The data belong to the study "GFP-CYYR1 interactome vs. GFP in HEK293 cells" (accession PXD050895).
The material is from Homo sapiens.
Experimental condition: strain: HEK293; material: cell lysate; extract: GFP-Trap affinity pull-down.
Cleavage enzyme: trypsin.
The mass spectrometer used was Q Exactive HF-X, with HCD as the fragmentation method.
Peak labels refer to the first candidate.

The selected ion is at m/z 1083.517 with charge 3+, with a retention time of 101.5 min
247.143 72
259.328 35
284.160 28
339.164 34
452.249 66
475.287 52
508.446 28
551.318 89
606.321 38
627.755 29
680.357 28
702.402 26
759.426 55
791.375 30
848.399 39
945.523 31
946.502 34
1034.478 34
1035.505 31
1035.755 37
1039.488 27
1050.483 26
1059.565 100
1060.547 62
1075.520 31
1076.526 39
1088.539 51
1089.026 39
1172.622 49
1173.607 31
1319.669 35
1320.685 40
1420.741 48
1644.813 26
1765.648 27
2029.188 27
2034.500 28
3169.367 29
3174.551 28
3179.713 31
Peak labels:
  247.143 b2
  475.287 y4
  702.402 y6
  759.426 y7
  945.523 y8
  1050.483 y28+++
  1059.565 y9
  1172.622 y10
  1420.741 y12
Best hit: VFIEGADAETFSEGEM[+15.9949]VTFINWGNLNITK
Confidence in the match: probable, 90%
PTMs: oxidation on M16; Chemical formula: C146H218N34O48S; Calculated monoisotopic mass: 3247.5383 Da; Matched intensity: 29%; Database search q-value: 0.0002; Protein match: Bifunctional glutamate/proline--tRNA ligase (EPRS1, P07814); Location: 550-578; Observed mass: 3247.529 Da; Residues whose order the peaks leave open: I3-V17, T18-F19, N24-L25, N26-K29